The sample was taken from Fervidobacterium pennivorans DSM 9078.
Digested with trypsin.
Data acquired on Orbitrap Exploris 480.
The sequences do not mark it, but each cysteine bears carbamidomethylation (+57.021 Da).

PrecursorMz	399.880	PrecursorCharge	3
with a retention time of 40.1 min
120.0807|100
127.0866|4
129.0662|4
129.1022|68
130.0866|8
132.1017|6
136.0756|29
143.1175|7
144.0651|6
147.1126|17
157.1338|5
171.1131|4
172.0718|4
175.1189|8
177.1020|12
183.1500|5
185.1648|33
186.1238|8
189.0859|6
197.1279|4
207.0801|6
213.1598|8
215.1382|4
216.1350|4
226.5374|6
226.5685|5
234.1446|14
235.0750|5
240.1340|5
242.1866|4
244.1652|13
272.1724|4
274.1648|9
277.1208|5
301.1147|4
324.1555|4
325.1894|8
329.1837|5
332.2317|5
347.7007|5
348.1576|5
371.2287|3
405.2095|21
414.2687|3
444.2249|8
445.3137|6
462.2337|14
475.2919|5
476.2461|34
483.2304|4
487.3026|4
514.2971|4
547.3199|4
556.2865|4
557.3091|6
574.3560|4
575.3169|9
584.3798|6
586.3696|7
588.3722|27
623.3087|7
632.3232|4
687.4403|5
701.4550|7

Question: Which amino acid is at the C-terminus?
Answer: Residue: lysine (K).

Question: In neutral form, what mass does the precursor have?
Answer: Multiplying (m/z − 1.00728) by 3 gives a neutral mass of 1196.618 Da.

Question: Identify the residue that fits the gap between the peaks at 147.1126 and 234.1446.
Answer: A residue mass of 87.0320, that of serine (S), matches the observed gap of 87.0320.

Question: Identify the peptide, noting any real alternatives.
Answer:
  GFKEIFAGNSK: 0.99

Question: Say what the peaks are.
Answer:
120.0807,imm F
129.1022,y1-H2O
476.2461,y5
405.2095,y4
147.1126,y1
234.1446,y2
462.2337,b4
177.1020,a2
575.3169,b5
130.0866,y1-NH3
444.2249,b4-H2O
623.3087,y6
557.3091,b5-H2O
216.1350,y2-H2O
547.3199,a5
371.2287,KEI internal

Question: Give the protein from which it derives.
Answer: Flagellar hook-associated protein 1 (Ferpe_1985, H9UEU0), residues 264 to 274.

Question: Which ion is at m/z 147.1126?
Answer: The signal at m/z 147.1126 corresponds to y1, namely the last residue (K), charge 1+.

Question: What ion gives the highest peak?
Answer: The ion imm F accounts for m/z 120.0807: the immonium ion of phenylalanine.